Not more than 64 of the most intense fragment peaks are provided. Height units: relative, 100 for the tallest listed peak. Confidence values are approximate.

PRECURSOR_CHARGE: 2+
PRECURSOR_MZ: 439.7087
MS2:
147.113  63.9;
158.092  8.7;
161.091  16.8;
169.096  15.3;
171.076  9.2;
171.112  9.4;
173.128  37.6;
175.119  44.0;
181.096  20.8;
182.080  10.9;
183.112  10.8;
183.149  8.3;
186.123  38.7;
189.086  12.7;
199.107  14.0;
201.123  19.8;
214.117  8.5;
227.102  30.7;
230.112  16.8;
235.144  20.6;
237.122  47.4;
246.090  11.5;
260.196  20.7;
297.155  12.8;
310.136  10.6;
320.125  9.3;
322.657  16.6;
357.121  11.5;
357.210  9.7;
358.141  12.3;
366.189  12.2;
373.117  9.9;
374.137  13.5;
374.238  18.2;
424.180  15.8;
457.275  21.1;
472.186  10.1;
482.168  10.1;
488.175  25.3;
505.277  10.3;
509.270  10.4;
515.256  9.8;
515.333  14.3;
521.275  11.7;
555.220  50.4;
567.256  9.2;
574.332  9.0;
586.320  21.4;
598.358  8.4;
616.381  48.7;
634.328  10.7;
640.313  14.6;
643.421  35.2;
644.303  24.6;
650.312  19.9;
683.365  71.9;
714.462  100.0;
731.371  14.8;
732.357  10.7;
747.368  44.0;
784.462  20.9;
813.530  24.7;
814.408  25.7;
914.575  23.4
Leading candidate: M[+15.9949]PEMNIK
How sure: 0.75
Not ruled out: MPEM[+15.9949]NIK, probability 0.15
Protein match: Neuroblast differentiation-associated protein AHNAK (AHNAK, Q09666); Organism: Homo sapiens
Labelled peaks (best match): y1+ at 147.113, y2+ at 260.196, y3+ at 374.238, y4+ at 505.277, y5+ at 634.328, y6+ at 731.371, y6++ at 366.189, b3+ at 374.137, y3-NH3+ at 357.210, b2-CH4SO+ at 181.096, b3-CH4SO+ at 310.136, b5-CH4SO+ at 555.220

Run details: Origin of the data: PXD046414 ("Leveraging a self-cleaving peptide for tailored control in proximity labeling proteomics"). Sampled organism(s): Homo sapiens. Experimental condition: material: cells; extract: streptavidin pull-down of biotinylated proteins. Proteins were subjected to digestion with trypsin. The measurements were made on Q Exactive HF. Fragment peaks have been charge-reduced to 1+ wherever their charge could be determined.